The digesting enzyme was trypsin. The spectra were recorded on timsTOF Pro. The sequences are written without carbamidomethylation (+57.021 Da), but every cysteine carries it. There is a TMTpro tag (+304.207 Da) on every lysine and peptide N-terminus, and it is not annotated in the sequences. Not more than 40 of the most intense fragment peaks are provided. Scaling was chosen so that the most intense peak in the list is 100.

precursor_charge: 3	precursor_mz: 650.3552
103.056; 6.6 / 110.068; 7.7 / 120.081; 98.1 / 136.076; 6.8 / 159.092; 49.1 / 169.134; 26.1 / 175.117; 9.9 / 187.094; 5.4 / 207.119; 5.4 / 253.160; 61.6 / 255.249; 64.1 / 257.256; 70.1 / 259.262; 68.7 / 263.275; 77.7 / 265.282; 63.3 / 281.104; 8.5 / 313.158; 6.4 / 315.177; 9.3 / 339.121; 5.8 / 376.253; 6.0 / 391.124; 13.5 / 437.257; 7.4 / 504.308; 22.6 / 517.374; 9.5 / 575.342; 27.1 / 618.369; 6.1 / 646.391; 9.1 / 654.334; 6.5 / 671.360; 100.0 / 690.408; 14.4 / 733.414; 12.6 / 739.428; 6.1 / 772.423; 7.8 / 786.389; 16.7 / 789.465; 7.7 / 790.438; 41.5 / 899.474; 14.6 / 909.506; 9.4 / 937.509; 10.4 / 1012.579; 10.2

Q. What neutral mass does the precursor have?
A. Using (m/z − 1.00728) × 3, the mass is 1948.044 Da.

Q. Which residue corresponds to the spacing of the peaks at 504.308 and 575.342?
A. Subtraction gives 71.034, which matches the residue mass of alanine (A) (71.037).

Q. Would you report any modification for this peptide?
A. No modifications to list.

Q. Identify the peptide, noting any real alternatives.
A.
1) AQAASGFLLDPVWNR | 0.99

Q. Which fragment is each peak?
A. 671.360 y5, 120.081 imm(F), 159.092 imm(W), 790.438 b6, 575.342 b3, 504.308 b2, 786.389 y6, 899.474 y7, 733.414 b5, 937.509 b7, 175.117 y1, 909.506 a7, 646.391 b4, 772.423 b6-H2O, 654.334 y5-NH3, 376.253 b1

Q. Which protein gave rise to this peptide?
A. Plectin (LOC113834516, A0A8C2MMF7), residues 2877 to 2891 (not unique: other genes encoding it, 1).

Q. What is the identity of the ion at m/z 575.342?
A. The signal at m/z 575.342 is annotated b3: the first 3 residues (AQA), charge 1+.

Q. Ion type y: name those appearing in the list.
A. y1, y5, y6 and y7.

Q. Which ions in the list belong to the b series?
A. b1, b2, b3, b4, b5, b6 and b7.